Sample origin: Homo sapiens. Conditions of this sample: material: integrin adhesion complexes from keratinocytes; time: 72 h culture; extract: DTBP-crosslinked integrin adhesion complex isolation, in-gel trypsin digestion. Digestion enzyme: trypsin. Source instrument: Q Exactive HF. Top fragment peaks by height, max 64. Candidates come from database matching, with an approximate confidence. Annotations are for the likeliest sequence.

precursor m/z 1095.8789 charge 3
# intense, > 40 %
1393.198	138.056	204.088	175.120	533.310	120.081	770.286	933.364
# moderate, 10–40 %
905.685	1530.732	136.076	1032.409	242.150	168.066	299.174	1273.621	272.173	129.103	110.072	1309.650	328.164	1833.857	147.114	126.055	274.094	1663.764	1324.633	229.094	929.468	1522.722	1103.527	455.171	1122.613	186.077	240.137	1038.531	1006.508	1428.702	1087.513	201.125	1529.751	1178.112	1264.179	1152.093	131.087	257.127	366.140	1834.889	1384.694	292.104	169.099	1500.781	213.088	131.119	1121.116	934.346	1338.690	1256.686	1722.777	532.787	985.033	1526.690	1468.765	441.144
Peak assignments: imm(H) 110.072, imm(F) 120.081, y1 175.120, int APA 240.137, b2 242.150, b3 299.174, y19^2+ 1152.093, y22^2+ 1273.621, y10 1324.633, y25-NH3^2+ 1384.694, y25^2+ 1393.198, y26^2+ 1428.702, y28^2+ 1522.722, y12 1526.690, y13 1663.764, y15 1833.857
Proposed peptide: LQGMAPAAGADLDKIGLHSDSQEELWMFVR
Probability: 0.90
PTMs: none
Molecular formula: C144H225N39O45S2
Intensity explained: 30%
Bonds covered: 11 of 29
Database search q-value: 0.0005
From protein: Collagen alpha-1(XVII) chain (COL17A1, Q9UMD9)
Position in protein: 524-553
Species: Homo sapiens
Measured neutral mass: 3284.615 Da